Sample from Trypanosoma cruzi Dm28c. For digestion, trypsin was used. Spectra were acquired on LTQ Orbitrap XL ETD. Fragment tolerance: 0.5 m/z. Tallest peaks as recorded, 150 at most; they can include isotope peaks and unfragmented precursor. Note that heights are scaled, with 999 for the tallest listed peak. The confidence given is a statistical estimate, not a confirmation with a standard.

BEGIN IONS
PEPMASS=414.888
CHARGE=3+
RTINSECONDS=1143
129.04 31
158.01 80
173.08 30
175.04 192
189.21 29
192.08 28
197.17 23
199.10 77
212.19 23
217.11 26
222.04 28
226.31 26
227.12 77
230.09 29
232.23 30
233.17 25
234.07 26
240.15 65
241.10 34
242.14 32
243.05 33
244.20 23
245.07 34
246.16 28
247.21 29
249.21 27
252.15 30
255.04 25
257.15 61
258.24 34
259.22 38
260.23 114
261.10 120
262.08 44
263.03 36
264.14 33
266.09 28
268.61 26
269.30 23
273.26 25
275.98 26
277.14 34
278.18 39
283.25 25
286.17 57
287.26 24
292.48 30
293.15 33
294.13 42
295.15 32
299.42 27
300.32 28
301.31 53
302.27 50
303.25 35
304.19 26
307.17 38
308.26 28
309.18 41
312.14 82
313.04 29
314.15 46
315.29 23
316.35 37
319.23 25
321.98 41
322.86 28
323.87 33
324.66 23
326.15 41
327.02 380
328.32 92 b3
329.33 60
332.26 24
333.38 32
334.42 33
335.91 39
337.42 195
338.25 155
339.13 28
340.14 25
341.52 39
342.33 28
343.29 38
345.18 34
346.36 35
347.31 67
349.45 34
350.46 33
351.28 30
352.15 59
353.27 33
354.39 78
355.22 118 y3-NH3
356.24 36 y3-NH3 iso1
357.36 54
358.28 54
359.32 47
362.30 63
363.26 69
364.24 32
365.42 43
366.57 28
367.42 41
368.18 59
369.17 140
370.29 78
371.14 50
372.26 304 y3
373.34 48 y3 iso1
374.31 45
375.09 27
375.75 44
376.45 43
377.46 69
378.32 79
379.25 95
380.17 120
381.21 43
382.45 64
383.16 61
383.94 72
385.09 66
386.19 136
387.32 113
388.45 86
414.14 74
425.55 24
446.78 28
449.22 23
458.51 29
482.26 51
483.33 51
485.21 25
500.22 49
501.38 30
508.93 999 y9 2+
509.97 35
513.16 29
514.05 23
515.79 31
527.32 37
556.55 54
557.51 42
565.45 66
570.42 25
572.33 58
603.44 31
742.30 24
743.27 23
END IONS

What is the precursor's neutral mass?
Taking the proton mass 1.00728 off the m/z and then multiplying by 3 gives 1241.642 Da.

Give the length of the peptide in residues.
Peptide length = 11 residues.

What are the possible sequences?
IITGDPNC(cam)KPK
Confidence in the match: fairly high, 90%

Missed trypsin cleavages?
Zero.

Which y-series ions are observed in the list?
y3 and y9.

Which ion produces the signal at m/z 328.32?
That peak, m/z 328.32, is b3: the first 3 residues (IIT), charge 1+.